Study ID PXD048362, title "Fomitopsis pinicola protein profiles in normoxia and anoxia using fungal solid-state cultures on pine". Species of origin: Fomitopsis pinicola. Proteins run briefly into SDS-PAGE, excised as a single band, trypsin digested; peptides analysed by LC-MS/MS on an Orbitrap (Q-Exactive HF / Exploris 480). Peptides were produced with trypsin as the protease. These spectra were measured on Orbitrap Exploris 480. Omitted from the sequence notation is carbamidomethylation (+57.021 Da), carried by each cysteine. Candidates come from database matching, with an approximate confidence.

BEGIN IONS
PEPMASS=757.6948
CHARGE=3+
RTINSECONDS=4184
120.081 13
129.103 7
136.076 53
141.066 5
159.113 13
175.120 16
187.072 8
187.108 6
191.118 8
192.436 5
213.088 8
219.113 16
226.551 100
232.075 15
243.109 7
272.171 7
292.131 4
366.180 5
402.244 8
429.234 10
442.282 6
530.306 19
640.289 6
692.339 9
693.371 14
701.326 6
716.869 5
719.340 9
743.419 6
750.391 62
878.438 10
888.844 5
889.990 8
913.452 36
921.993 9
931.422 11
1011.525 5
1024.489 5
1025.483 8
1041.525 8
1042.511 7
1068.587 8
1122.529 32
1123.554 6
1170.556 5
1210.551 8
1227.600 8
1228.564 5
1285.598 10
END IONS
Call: FAAGDLGSPDLGEQYGYQQVR, 0.99
Theoretical neutral mass: 2270.0604 Da
Backbone bonds with an ion: 11 of 20
Protein: DUF1680-domain-containing protein (FOMPIDRAFT_1063456, S8DJ47)
Protein positions: 192-212
Observed mass: 2270.063 Da
Interpreted peaks:
175.120	y1
402.244	y3
530.306	y4
693.371	y5
750.391	y6
913.452	y7
1041.525	y8
1170.556	y9
219.113	b2
719.340	b8
931.422	b10
1024.489	y8-NH3
1210.551	y10-NH3
701.326	b8-H2O
191.118	a2
187.072	int GE
213.088	int PD
292.131	int QY
120.081	imm(F)
136.076	imm(Y)